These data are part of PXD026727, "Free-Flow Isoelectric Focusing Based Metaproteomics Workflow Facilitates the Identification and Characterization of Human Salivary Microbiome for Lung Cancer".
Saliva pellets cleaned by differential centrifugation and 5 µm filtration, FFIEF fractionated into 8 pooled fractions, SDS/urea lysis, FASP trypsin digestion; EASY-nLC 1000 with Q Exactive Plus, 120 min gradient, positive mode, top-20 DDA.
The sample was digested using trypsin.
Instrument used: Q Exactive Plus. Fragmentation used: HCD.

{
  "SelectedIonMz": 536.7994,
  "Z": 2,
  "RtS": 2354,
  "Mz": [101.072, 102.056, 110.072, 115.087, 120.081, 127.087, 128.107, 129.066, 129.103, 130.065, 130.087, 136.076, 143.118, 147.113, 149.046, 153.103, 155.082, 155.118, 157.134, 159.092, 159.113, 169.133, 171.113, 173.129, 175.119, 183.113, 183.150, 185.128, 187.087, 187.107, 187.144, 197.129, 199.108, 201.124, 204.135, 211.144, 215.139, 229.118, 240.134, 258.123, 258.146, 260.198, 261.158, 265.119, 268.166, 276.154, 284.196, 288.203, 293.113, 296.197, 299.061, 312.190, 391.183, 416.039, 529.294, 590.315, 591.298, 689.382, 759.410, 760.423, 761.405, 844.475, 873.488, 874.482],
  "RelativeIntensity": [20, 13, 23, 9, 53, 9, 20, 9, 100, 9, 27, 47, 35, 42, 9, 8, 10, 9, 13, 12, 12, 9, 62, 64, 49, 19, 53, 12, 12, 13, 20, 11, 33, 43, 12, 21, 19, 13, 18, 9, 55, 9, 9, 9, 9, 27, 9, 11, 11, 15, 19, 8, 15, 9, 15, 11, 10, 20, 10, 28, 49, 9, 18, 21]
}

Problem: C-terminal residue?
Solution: That is lysine (K).

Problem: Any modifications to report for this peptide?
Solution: No reportable modification.

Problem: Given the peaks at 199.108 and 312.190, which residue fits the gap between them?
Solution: The separation is 113.082, consistent with leucine or isoleucine (L/I) at residue mass 113.084.

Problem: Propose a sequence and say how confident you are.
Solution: TPIGLSIDEK - 0.99

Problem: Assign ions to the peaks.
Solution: 147.113 (y1), 276.154 (y2), 391.183 (y3), 591.298 (y5), 761.405 (y7), 874.482 (y8), 199.108 (b2), 312.190 (b3), 129.103 (y1-H2O), 130.087 (y1-NH3), 258.146 (y2-H2O), 171.113 (a2), 284.196 (a3), 268.166 (int. PIG), 102.056 (imm E)

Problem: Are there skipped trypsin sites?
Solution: It has none.